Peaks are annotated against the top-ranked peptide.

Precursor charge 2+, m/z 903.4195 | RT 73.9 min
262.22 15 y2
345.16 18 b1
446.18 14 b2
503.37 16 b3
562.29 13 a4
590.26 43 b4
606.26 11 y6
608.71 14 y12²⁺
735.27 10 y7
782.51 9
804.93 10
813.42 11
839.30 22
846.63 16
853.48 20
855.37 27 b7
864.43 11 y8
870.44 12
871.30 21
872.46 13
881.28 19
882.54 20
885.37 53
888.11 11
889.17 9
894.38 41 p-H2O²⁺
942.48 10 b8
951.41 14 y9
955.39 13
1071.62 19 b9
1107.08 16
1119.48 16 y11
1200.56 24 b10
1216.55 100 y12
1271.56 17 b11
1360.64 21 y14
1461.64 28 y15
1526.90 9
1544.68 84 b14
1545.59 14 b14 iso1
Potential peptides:
1. [TMT6plex]-DTGSPPASEEATGDSR | 99%
Modifications: a TMT 6/10/11-plex tag on the N-terminus | Theoretical neutral mass: 1804.8278 Da | Precursor mass error: -1.9 ppm | Share of listed intensity explained: 67% | Backbone bonds with an ion: 11 of 15 | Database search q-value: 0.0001 | From protein: Integrin alpha FG-GAP repeat containing 2 (Itfg2, A0ABK0LWZ2) | Residues: 216-231 | Organism: Rattus norvegicus | Neutral mass: 1804.824 Da | Order not shown by the fragments: P6-A7, T12-D14, S15-R16

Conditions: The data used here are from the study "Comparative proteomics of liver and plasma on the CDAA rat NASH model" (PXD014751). Sampled organism(s): Rattus norvegicus. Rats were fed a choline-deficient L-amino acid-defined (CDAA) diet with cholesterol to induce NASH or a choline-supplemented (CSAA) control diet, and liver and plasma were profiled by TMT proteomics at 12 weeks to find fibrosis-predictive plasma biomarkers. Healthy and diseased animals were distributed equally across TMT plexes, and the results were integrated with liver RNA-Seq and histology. Sample details: strain: Han Wistar (RjHan:WI); time: 12 weeks on diet; diet: CDAA and CSAA animals mixed in one TMT plex. The protease here was trypsin. Fragmentation by CID; spectra measured on Orbitrap Fusion Lumos. Fragments were measured at unit resolution, so match them within 0.5 m/z.